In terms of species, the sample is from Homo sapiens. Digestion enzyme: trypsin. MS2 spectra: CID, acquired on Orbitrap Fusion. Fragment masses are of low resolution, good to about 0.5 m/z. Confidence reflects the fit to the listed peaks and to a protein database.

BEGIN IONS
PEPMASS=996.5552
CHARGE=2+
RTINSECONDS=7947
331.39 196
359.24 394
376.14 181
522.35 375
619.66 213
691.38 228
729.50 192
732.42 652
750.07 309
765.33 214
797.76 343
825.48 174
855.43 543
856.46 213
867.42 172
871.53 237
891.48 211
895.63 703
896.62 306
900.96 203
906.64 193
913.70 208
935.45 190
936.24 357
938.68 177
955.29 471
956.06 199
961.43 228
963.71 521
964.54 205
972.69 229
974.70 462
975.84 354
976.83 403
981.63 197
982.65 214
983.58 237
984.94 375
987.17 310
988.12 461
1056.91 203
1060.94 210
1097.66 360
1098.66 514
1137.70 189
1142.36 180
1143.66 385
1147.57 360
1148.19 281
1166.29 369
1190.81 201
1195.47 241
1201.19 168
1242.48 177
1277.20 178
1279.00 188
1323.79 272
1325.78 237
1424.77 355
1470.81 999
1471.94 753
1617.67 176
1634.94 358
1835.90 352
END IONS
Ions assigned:
- b1, 359.24
- b2, 522.35
- b4, 732.42
- y9, 855.43
- y9 iso1, 856.46
- a5, 867.42
- b5, 895.63
- b5 iso1, 896.62
- y11, 1097.66
- b7, 1137.70
- y14, 1470.81
- y14 iso1, 1471.94
Best candidate: [TMT6plex]-EYPLYIEGGATPVVVR - 90%
Theoretical neutral mass: 1991.0931 Da
Mass error: +1.4 ppm
Share of listed intensity explained: 29%
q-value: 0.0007
Source protein: FERM domain-containing protein 4A (FRMD4A, Q9P2Q2)
Protein positions: 836-851
Species: Homo sapiens